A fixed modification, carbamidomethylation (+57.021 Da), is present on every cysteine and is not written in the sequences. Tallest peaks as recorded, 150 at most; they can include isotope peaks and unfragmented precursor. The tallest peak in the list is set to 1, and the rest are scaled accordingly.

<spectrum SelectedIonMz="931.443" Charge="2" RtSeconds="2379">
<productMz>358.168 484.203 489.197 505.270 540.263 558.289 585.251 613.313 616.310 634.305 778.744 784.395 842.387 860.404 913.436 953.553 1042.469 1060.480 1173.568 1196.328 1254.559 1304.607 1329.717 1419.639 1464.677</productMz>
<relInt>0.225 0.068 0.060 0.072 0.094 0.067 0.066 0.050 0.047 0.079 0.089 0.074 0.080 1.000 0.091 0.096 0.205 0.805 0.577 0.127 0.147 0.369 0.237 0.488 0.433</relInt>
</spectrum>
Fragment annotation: 505.270 (y4) | 634.305 (y5 +E) | 860.404 (y7 +PE) | 1060.480 (y9 +EA) | 1173.568 (y10 +L) | 1304.607 (y11 +M) | 1419.639 (y12 +D) | 842.387 (y7-H2O) | 1042.469 (y9-H2O) | 540.263 (b5-H2O) | 784.395 (b7-H2O) | 913.436 (b8-H2O) | 484.203 (internal PEEQ) | 585.251 (internal PEEQT)
Best match: SILEDMLEAPEEQTEK
Conf.: high
Modified residues: none; Chemical formula: C78H128N18O32S; Calculated mass: 1860.8663 Da; Precursor neutral mass: 1860.871 Da

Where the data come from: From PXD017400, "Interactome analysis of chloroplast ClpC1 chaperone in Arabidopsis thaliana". Sample origin: Arabidopsis thaliana. Sample conditions: material: rosette leaf, StrepTactin affinity eluate. Protein digestion was performed with trypsin. These spectra were measured on Q Exactive.